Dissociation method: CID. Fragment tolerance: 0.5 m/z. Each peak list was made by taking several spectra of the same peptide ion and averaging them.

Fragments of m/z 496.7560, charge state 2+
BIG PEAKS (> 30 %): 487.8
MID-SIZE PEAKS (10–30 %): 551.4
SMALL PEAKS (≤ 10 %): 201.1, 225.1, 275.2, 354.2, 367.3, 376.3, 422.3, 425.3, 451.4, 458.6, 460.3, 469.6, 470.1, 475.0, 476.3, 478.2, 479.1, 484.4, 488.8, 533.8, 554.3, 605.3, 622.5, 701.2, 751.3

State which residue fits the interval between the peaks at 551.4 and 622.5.
The step is 71.1; alanine (A) has residue mass 71.0 and matches it.

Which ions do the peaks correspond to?
422.3 = y3 +FQK; 551.4 = y4 +E; 622.5 = y5 +A; 751.3 = y6 +E; 605.3 = y5-NH3; 225.1 = b2-NH3; 354.2 = b3-NH3; 425.3 = b4-NH3; 554.3 = b5-NH3; 487.8 = precursor-H2O++

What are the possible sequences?
QLEAEFQK (almost certain, 99%)